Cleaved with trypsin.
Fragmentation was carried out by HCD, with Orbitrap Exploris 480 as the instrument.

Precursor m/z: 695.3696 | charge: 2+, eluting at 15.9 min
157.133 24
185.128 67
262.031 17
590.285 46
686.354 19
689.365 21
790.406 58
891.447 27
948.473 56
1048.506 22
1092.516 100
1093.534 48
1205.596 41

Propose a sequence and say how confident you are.
IALGSGTTVSDVNR
Probability correct: 99%

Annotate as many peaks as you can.
157.133 = a2, 185.128 = b2, 590.285 = y5, 686.354 = precursor-H2O²⁺, 689.365 = y6, 790.406 = y7, 891.447 = y8, 948.473 = y9, 1092.516 = y11, 1205.596 = y12

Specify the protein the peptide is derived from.
Signal recognition particle protein (ffh, A0A4P9CEZ4), residues 403 to 416.

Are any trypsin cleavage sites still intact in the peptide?
There are none.

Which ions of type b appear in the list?
b2.

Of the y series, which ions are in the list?
y5, y6, y7, y8, y9, y11 and y12.